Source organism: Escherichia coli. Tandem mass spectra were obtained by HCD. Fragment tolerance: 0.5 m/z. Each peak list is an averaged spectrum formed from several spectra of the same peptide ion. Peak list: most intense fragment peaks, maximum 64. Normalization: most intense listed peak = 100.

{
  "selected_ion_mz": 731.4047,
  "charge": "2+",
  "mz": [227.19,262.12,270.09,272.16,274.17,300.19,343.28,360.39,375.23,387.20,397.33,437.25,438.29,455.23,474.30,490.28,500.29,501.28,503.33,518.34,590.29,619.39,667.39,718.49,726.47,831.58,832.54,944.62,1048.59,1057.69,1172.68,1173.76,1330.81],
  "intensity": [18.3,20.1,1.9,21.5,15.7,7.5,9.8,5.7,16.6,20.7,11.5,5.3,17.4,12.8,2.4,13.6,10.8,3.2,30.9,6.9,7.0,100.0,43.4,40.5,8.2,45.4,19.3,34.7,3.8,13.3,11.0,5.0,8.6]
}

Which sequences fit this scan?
{"MSADLLIVPFIDK": 0.99}

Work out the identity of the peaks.
a_3 or y_2 (262.12), b_3-H2O (272.16), y_3 (375.23), b_4-H2O (387.20), a_5 (490.28), b_5-H2O (500.29), b_5 (518.34), y_5 (619.39), y_6 (718.49), b_7-H2O (726.47), y_7 (831.58), y_7 M+1 (832.54), y_8 (944.62), y_9 (1057.69), y_10 (1172.68), y_10 M+1 (1173.76), y_12 (1330.81)

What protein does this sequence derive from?
Universal stress protein D (uspD, P0AAB8), residues 130 to 142.

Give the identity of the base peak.
The annotation at m/z 619.39 is y_5, which stands for the last 5 residues (PFIDK), charge 1+.